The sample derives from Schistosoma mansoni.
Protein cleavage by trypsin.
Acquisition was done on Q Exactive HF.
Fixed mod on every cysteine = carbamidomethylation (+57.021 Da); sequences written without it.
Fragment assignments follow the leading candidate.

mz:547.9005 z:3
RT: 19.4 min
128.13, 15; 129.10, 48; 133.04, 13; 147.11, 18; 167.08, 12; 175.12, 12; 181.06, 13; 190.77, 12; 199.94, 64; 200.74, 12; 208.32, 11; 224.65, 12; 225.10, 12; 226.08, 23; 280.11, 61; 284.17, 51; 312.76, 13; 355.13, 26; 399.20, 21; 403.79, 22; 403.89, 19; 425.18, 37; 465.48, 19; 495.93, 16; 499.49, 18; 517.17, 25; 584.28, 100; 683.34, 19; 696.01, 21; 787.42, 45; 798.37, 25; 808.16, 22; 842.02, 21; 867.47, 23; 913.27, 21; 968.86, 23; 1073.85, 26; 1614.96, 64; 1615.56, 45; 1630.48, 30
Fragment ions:
mz,ion
129.10,y1-H2O
133.04,immonium C(cam)
147.11,y1
225.10,b2-H2O
226.08,b2-NH3
284.17,y2
355.13,b3-NH3
399.20,y3
425.18,b4-H2O
517.17,int(PSGCD)
584.28,y5
683.34,y6
798.37,y7
Sequences that fit:
* QNEAPSGCDVANDHK (prob. 90%)
PTMs: only the fixed ones
Precursor error: -3.2 ppm
Explained intensity: 38%
Cleavages seen: 6 of 14
Taxon: Schistosoma mansoni
Order taken from the database: Q1-C8, A11-N12